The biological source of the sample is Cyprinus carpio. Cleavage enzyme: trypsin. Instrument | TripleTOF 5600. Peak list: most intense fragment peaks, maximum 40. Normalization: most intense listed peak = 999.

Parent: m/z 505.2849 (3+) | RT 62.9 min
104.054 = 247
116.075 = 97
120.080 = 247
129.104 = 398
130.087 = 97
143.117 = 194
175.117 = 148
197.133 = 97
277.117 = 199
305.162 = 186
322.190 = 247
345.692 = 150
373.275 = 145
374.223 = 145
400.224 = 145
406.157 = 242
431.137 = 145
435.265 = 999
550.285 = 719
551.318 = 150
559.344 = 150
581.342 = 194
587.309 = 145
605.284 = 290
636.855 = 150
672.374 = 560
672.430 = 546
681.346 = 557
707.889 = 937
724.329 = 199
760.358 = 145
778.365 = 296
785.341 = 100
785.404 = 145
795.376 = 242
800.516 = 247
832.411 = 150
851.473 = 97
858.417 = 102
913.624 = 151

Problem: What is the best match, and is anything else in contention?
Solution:
1. VAADEDLKLADLLK	confident

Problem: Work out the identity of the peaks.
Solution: 373.275 y3; 559.344 y5; 672.430 y6; 800.516 y7; 913.624 y8; 636.855 y11^2+; 672.374 y12^2+; 707.889 y13^2+; 129.104 y1-H2O; 130.087 y1-NH3; 143.117 a2

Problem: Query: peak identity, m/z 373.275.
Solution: Assignment for m/z 373.275: y3, i.e. the last 3 residues (LLK), charge 1+.

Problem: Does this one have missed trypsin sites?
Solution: Yes; the enzyme missed 1, after K8.